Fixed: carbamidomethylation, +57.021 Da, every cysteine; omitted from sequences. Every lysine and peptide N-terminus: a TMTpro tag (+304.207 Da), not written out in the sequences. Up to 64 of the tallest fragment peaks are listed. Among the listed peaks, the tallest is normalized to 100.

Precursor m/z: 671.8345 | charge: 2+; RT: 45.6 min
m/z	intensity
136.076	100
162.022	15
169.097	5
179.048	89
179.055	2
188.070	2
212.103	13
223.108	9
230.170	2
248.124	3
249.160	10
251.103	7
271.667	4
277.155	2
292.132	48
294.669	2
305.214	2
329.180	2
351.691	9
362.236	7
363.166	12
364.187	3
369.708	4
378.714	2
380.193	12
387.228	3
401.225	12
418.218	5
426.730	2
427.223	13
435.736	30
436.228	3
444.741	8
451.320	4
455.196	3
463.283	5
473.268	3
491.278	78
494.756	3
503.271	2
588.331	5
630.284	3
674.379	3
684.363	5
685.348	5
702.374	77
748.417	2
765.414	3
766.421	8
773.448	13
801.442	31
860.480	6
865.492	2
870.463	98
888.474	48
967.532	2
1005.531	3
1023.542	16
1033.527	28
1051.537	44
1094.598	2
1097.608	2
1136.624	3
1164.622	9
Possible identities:
#1 GEPNVSYIC [0.99]
Chemical formula: C52[13C]7H92N12[15N]2O19S
Precursor error: -1.1 ppm
Matched intensity: 80%
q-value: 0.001
Observed mass: 1341.654 Da
Termini: one end was not made by the enzyme
Residues the ladder does not order: none
Marked peaks:
136.076  imm. Y
179.048  y1
212.103  int. PN
223.108  int. SY-CO
249.160  int. YI-CO
251.103  int. SY
277.155  int. YI
292.132  y2
305.214  tag ion
362.236  b1
364.187  int. SYI
455.196  y3
463.283  a2
473.268  b2-H2O
491.278  b2
588.331  b3
674.379  a4
684.363  b4-H2O
685.348  b4-NH3
702.374  b4
773.448  a5
801.442  b5
860.480  a6
870.463  b6-H2O
888.474  b6
1023.542  a7
1033.527  b7-H2O
1051.537  b7
1136.624  a8
1164.622  b8

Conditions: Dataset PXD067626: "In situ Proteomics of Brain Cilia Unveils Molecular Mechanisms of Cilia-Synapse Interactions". Sample origin: Mus musculus. Recorded for this sample: extract: streptavidin-enriched biotinylated proteins; fraction: fraction 3. Enzyme: trypsin. Note that fragmentation was by HCD.